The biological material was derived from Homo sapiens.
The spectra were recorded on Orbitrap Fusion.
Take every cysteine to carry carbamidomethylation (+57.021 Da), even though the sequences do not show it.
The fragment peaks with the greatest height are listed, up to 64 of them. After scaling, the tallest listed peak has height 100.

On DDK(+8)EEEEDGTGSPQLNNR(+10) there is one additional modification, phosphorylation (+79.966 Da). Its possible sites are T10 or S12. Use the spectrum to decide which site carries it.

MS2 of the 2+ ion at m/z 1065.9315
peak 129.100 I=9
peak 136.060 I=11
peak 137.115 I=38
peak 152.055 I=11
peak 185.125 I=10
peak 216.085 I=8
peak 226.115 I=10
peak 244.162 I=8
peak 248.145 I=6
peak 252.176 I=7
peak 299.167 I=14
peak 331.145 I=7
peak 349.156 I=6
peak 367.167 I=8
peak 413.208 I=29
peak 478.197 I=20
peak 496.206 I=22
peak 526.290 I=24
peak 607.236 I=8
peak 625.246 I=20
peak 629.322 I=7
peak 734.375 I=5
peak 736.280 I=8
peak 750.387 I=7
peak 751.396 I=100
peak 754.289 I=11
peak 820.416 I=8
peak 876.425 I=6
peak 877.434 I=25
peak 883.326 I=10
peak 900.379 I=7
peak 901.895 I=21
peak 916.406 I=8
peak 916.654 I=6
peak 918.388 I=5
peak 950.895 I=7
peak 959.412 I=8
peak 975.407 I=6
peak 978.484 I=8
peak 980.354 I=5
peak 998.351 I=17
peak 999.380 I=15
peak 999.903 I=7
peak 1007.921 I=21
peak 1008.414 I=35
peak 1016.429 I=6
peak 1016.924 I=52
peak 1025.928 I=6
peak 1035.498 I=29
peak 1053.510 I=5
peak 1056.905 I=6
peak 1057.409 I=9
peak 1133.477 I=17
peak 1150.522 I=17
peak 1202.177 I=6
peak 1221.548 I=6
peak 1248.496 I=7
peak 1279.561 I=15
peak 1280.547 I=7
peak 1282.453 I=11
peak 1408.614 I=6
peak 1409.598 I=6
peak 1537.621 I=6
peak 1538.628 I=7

There is a fit between y7 at 918.388 and y8 at 975.407 and S12, and none between y7 at 918.388 and y8 at 975.407 and T10. The peptide is DDK(+8)EEEEDGTGS(ph)PQLNNR(+10), with the modification on S12.

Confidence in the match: 0.99
Fragment ions: y1 = 185.13, PQ internal = 226.12, y2 = 299.17, b3-H2O = 349.16, b3 = 367.17, y3 = 413.21, b4-H2O = 478.20, b4 = 496.21, y4 = 526.29, b11^2+ = 607.24, b5 = 625.25, y6-NH3 = 734.38, b6-H2O = 736.28, y6 = 751.40, b6 = 754.29, y7-H3PO4 = 820.42, y8-H3PO4 = 877.43, b7 = 883.33, y7-H2O = 900.38, y16-H3PO4^2+ = 901.90, y7 = 918.39, y16^2+ = 950.90, y17-H3PO4^2+ = 959.41, y8 = 975.41, y9-H3PO4 = 978.48, b8-H2O = 980.35, b8 = 998.35, y17-H2O^2+ = 999.38, y17-NH3^2+ = 999.90, y17^2+ = 1008.41, precursor-H3PO4^2+ = 1016.92, y10-H3PO4 = 1035.50, precursor-H2O^2+ = 1056.91, precursor-NH3^2+ = 1057.41, y10 = 1133.48, y11-H3PO4 = 1150.52, y11 = 1248.50, y12-H3PO4 = 1279.56, y12-H3PO4 isotope = 1280.55, b12-H3PO4 = 1282.45, y13-H3PO4 = 1408.61, y13-H3PO4 isotope = 1409.60